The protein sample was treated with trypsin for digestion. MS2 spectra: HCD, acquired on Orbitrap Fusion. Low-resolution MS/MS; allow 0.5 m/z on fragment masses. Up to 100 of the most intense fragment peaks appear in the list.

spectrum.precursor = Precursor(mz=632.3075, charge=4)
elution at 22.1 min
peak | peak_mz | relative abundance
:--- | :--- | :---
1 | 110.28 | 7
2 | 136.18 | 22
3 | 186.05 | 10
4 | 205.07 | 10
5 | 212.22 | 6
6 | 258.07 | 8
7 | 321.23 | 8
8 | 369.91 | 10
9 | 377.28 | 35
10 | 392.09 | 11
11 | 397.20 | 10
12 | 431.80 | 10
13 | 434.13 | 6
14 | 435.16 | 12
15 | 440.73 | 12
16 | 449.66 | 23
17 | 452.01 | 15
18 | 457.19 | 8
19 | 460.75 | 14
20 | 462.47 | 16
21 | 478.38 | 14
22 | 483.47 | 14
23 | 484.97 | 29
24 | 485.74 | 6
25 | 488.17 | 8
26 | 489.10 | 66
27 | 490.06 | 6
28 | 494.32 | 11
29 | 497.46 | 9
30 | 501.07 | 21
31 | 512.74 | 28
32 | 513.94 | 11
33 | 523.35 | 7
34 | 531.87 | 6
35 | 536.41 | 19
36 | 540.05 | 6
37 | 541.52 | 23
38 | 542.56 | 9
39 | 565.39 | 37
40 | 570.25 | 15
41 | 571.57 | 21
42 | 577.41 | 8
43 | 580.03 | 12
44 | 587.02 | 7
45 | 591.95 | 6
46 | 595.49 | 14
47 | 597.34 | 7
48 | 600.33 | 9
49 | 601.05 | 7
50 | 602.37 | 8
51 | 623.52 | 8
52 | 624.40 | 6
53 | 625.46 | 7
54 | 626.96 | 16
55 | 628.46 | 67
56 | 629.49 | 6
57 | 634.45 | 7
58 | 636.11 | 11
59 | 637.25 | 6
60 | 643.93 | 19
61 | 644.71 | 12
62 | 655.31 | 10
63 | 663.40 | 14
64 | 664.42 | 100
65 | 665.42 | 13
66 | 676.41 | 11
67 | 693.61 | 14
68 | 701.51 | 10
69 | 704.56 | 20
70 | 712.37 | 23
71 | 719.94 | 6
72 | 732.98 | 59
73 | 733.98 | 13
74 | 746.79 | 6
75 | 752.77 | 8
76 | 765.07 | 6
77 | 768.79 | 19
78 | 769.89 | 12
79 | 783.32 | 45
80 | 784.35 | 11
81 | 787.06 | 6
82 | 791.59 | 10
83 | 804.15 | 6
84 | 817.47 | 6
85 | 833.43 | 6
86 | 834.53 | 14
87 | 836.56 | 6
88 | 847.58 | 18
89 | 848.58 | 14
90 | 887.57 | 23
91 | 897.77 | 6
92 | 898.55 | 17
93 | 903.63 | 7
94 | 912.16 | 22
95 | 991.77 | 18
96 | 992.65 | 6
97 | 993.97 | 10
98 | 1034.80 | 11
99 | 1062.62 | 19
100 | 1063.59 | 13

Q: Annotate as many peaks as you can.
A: {"y(4)": 483.47, "y(5) +N": 597.34, "y(6)²⁺ +R": 377.28, "y(10)²⁺": 571.57, "y(11)²⁺ +E": 636.11, "y(12)²⁺ +G": 664.42, "y(13)²⁺ +H": 732.98, "y(13)³⁺": 489.10, "y(14)²⁺ +A": 768.79, "y(15)²⁺ +A": 804.15, "y(16)²⁺ +S": 847.58, "y(16)³⁺": 565.39, "y(17)²⁺ +E": 912.16, "b(5)": 541.52, "b(6) +Y": 704.56, "b(7) +E": 833.43, "b(9) +SA": 991.77, "b(10) +A": 1062.62, "b(10)²⁺": 531.87, "b(13)²⁺ +HGE": 693.61, "b(17)²⁺": 887.57, "immonium H": 110.28, "immonium Y": 136.18, "b(5) isotope": 542.56, "b(9) isotope": 992.65, "b(10) isotope": 1063.59}

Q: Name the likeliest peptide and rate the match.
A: RIVTAYESAAHGEGESDRNPNPR
Probability correct: 0.99

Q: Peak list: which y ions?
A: y4, y5, y6, y10, y11, y12, y13, y14, y15, y16 and y17.